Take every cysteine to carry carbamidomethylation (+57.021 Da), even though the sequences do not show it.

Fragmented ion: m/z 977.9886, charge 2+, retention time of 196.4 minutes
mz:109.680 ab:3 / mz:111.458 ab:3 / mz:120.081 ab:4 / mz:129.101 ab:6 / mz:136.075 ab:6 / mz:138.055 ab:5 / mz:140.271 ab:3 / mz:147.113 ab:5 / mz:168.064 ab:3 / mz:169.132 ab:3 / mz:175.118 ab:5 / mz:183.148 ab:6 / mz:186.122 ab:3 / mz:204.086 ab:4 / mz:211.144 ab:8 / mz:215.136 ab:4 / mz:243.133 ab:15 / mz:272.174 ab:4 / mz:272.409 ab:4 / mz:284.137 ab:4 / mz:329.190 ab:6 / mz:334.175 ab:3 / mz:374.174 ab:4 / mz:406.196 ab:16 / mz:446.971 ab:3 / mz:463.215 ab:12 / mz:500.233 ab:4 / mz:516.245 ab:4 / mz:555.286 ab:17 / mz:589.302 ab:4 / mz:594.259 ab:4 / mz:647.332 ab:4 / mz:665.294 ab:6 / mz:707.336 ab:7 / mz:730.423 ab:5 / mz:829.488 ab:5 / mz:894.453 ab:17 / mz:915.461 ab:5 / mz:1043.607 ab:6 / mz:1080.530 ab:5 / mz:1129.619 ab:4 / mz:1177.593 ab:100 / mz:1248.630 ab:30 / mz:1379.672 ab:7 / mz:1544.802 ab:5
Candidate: IEYVAMAPWPLEPEGPR
Estimated probability: 0.99
Elemental formula: C91H135N21O25S; Error: -1.6 ppm; Intensity explained: 72%; Backbone bonds with an ion: 11 of 16; Protein match: KICSTOR complex protein SZT2 (SZT2, Q5T011); Residues: 439-455; Protein's organism: Homo sapiens; Neutral mass: 1953.963 Da; Stretches of unproven order: I1-E2, V4-A5, P10-E12, P13-E14
Peak assignments:
mz:109.680 ab:3 <?> / mz:111.458 ab:3 <?> / mz:120.081 ab:4 <?> / mz:129.101 ab:6 <?> / mz:136.075 ab:6 <immonium Y> / mz:138.055 ab:5 <?> / mz:140.271 ab:3 <?> / mz:147.113 ab:5 <?> / mz:168.064 ab:3 <?> / mz:169.132 ab:3 <?> / mz:175.118 ab:5 <y1> / mz:183.148 ab:6 <internal PL-CO> / mz:186.122 ab:3 <?> / mz:204.086 ab:4 <?> / mz:211.144 ab:8 <internal PL> / mz:215.136 ab:4 <a2> / mz:243.133 ab:15 <b2> / mz:272.174 ab:4 <y2> / mz:272.409 ab:4 <?> / mz:284.137 ab:4 <internal PW> / mz:329.190 ab:6 <y3> / mz:334.175 ab:3 <internal YVA> / mz:374.174 ab:4 <?> / mz:406.196 ab:16 <b3> / mz:446.971 ab:3 <?> / mz:463.215 ab:12 <internal EYVA> / mz:500.233 ab:4 <?> / mz:516.245 ab:4 <?> / mz:555.286 ab:17 <y5> / mz:589.302 ab:4 <y10^2> / mz:594.259 ab:4 <?> / mz:647.332 ab:4 <?> / mz:665.294 ab:6 <?> / mz:707.336 ab:7 <b6> / mz:730.423 ab:5 <?> / mz:829.488 ab:5 <?> / mz:894.453 ab:17 <y8> / mz:915.461 ab:5 <?> / mz:1043.607 ab:6 <?> / mz:1080.530 ab:5 <y9> / mz:1129.619 ab:4 <?> / mz:1177.593 ab:100 <y10> / mz:1248.630 ab:30 <y11> / mz:1379.672 ab:7 <y12> / mz:1544.802 ab:5 <?>

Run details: The analysed material came from Homo sapiens. Conditions of this sample: material: colorectal tissue, microdissected cells (FFPE); clinical group: adenoma. The protease used was trypsin. MS2 fragmentation method: HCD.